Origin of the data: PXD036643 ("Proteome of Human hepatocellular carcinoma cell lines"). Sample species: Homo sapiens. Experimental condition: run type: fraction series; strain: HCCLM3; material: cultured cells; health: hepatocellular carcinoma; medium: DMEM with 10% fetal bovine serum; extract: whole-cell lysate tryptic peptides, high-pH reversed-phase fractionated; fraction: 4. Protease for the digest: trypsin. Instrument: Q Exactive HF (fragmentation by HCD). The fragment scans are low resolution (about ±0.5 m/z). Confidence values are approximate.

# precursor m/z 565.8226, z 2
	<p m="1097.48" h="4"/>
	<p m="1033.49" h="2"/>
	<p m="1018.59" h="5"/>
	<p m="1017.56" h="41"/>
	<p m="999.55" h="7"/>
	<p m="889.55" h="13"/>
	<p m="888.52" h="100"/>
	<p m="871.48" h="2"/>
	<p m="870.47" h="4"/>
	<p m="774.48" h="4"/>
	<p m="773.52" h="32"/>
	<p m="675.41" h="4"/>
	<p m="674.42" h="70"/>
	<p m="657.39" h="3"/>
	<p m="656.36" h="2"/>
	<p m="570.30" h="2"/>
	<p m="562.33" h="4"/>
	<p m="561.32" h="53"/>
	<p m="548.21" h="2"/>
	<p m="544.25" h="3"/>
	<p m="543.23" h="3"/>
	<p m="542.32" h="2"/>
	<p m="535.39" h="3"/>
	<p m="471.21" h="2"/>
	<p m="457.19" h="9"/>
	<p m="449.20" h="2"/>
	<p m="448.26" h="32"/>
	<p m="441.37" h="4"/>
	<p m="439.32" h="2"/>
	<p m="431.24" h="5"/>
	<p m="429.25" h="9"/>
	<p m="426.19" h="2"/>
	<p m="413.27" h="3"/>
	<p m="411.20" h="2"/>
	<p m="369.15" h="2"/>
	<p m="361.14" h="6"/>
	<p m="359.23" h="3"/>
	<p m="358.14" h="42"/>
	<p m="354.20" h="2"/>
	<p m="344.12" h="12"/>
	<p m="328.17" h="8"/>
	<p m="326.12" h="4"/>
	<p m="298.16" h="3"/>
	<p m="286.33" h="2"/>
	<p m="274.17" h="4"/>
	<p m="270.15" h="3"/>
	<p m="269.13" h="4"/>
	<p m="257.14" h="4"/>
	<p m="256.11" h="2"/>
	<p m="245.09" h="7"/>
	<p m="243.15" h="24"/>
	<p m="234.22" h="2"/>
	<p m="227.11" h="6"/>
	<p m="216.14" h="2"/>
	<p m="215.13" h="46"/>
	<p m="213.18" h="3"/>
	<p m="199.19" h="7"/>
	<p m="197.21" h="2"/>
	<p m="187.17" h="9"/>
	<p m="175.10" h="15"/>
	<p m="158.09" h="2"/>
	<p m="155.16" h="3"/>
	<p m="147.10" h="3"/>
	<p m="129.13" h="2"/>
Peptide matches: {"IEDVLLSSVR": 0.99}
Mods: none | Molecular formula: C49H87N13O17 | Precursor mass error: -3.2 ppm | Protein match: Phosducin-like protein 3 (PDCL3, Q9H2J4) | Organism: Homo sapiens | Neutral mass: 1129.631 Da | Order taken from the database: none
Fragment assignments:
	<p m="1097.48" h="4"/> (unknown)
	<p m="1033.49" h="2"/> (unknown)
	<p m="1018.59" h="5"/> (y9 13C)
	<p m="1017.56" h="41"/> (y9)
	<p m="999.55" h="7"/> (y9-H2O)
	<p m="889.55" h="13"/> (y8 13C)
	<p m="888.52" h="100"/> (y8)
	<p m="871.48" h="2"/> (unknown)
	<p m="870.47" h="4"/> (y8-H2O)
	<p m="774.48" h="4"/> (y7 13C)
	<p m="773.52" h="32"/> (y7)
	<p m="675.41" h="4"/> (y6 13C)
	<p m="674.42" h="70"/> (y6)
	<p m="657.39" h="3"/> (y6-NH3)
	<p m="656.36" h="2"/> (y6-H2O)
	<p m="570.30" h="2"/> (b5)
	<p m="562.33" h="4"/> (y5 13C)
	<p m="561.32" h="53"/> (y5)
	<p m="548.21" h="2"/> (unknown)
	<p m="544.25" h="3"/> (y5-NH3)
	<p m="543.23" h="3"/> (y5-H2O)
	<p m="542.32" h="2"/> (a5)
	<p m="535.39" h="3"/> (unknown)
	<p m="471.21" h="2"/> (unknown)
	<p m="457.19" h="9"/> (b4)
	<p m="449.20" h="2"/> (y4 13C)
	<p m="448.26" h="32"/> (y4)
	<p m="441.37" h="4"/> (unknown)
	<p m="439.32" h="2"/> (b4-H2O)
	<p m="431.24" h="5"/> (y4-NH3)
	<p m="429.25" h="9"/> (a4)
	<p m="426.19" h="2"/> (unknown)
	<p m="413.27" h="3"/> (unknown)
	<p m="411.20" h="2"/> (unknown)
	<p m="369.15" h="2"/> (unknown)
	<p m="361.14" h="6"/> (y3)
	<p m="359.23" h="3"/> (b3 13C)
	<p m="358.14" h="42"/> (b3)
	<p m="354.20" h="2"/> (unknown)
	<p m="344.12" h="12"/> (y3-NH3)
	<p m="328.17" h="8"/> (unknown)
	<p m="326.12" h="4"/> (unknown)
	<p m="298.16" h="3"/> (unknown)
	<p m="286.33" h="2"/> (unknown)
	<p m="274.17" h="4"/> (y2)
	<p m="270.15" h="3"/> (unknown)
	<p m="269.13" h="4"/> (unknown)
	<p m="257.14" h="4"/> (y2-NH3)
	<p m="256.11" h="2"/> (y2-H2O)
	<p m="245.09" h="7"/> (unknown)
	<p m="243.15" h="24"/> (b2)
	<p m="234.22" h="2"/> (unknown)
	<p m="227.11" h="6"/> (unknown)
	<p m="216.14" h="2"/> (unknown)
	<p m="215.13" h="46"/> (a2)
	<p m="213.18" h="3"/> (unknown)
	<p m="199.19" h="7"/> (unknown)
	<p m="197.21" h="2"/> (unknown)
	<p m="187.17" h="9"/> (unknown)
	<p m="175.10" h="15"/> (y1)
	<p m="158.09" h="2"/> (y1-NH3)
	<p m="155.16" h="3"/> (unknown)
	<p m="147.10" h="3"/> (unknown)
	<p m="129.13" h="2"/> (unknown)